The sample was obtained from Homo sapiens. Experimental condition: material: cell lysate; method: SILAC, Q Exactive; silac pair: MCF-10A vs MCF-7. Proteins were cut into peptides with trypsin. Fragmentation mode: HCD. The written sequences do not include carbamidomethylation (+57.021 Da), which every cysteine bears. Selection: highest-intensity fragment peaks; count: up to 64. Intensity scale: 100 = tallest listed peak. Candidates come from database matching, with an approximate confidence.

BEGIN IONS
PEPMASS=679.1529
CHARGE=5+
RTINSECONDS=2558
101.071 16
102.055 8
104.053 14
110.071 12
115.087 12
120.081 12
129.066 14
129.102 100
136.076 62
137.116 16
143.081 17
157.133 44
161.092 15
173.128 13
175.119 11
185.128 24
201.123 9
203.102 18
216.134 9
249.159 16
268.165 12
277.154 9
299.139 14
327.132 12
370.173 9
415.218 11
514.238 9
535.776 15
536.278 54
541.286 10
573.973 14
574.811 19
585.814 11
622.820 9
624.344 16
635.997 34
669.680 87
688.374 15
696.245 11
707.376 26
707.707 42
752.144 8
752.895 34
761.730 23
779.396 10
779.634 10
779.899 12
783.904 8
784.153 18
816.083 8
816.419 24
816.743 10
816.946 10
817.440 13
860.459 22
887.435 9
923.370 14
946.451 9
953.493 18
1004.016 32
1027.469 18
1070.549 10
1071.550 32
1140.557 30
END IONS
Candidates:
#1 MKETQKSIYYITGESKEQVANSAFVERVR [strong, 90%]
Modified residues: none
Calculated mass: 3390.7242 Da
Matched intensity: 41%
Bonds covered: 12 of 28
Protein: Heat shock protein HSP 90-beta (HSP90AB1, P08238)
Residues the ladder does not order: M1-I8, G13-E14, A20-V28
Fragment annotation: 101.071 immonium Q, 102.055 immonium E, 104.053 immonium M, 120.081 immonium F, 136.076 immonium Y, 175.119 y1, 573.973 y15 3+, 574.811 y10 2+, 624.344 y11 2+, 635.997 y17 3+, 669.680 y18 3+, 688.374 y12 2+, 707.376 y19 3+, 707.707 y19 3+ iso1, 752.895 y13 2+, 761.730 y20 3+, 816.083 y21 3+, 816.946 y14 2+, 860.459 y15 2+, 953.493 y17 2+, 1004.016 y18 2+